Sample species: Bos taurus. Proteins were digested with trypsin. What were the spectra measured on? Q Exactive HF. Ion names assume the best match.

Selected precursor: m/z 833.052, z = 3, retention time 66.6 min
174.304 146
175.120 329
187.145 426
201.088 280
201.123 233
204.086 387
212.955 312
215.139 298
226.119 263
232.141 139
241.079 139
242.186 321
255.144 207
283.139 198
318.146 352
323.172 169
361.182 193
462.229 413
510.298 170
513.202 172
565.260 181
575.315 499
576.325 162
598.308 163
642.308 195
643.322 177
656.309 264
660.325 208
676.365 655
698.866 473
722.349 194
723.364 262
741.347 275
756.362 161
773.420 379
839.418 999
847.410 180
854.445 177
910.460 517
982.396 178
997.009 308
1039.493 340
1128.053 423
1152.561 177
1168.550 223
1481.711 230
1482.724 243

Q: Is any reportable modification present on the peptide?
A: Yes. Reportable: propionamide on C11.

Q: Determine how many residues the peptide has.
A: 23 amino acid residues.

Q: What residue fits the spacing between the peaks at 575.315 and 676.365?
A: The separation is 101.050, consistent with threonine (T) at residue mass 101.048.

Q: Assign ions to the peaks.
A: {"y1 +R": 175.120, "y2 +G": 232.141, "y3 +E": 361.182, "y4 +T": 462.229, "y5 +L": 575.315, "y6 +T": 676.365, "y7 +Y": 839.418, "y8 +A": 910.460, "y9 +E": 1039.493, "y10 +E": 1168.550, "b9": 854.445}

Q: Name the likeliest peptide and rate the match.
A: ALSNPTAQAEC[+71.0371]TAEEAYTLTEGR [high, 99%]

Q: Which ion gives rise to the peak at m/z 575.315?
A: At m/z 575.315: y5, corresponding to the last 5 residues (LTEGR), charge 1+.